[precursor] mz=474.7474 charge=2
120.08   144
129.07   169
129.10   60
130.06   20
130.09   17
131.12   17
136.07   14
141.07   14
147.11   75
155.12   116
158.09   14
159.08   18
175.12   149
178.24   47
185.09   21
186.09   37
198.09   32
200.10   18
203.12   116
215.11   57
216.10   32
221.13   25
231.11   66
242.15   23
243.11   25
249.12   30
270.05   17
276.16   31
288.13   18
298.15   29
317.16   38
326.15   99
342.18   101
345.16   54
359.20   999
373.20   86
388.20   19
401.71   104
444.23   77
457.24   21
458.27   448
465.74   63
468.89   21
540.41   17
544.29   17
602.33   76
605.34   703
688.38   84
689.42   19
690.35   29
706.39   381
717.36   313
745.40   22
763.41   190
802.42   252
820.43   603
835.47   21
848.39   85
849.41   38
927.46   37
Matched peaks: y1 at 175.12, y3 at 359.20, y4 at 458.27, y5 at 605.34, y6 at 706.39, y7 at 763.41, y8 at 820.43, b2 at 129.07, b3 at 186.09, b4 at 243.11, y3-NH3 at 342.18, y6-H2O at 688.38, y7-H2O at 745.40, y7-H2O^2+ at 373.20, y8-H2O at 802.42, y8-H2O^2+ at 401.71, b5-H2O at 326.15, a3 at 158.09, a4 at 215.11, precursor-H2O^2+ at 465.74, internal-GT-H2O at 141.07, internal-GT at 159.08, internal-PS at 185.09, internal-GGT-H2O at 198.09, internal-GGT at 216.10, internal-TF-CO at 221.13, internal-TF-H2O at 231.11, internal-TF at 249.12, imm(F) at 120.08
Candidates:
#1 GAGGTFVPSR - 99%
PTMs: none; Calculated monoisotopic mass: 947.4825 Da; Precursor error: -2.4 ppm; Bond coverage: 7 of 9; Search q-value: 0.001; Source protein: U2 snRNP-associated SURP motif-containing protein isoform X1 (LOC113501834, A0A7E5WES7); Organism: Trichoplusia ni

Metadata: The study covers Spodoptera frugiperda and Trichoplusia ni. Sample details: strain: High Five; material: cells; extract: tryptic peptides, high pH reversed-phase prefractionated; method: MaxQuant Andromeda peak list, HCD FTMS. Protein cleavage by trypsin. Fragment peaks have been charge-reduced to 1+ wherever their charge could be determined.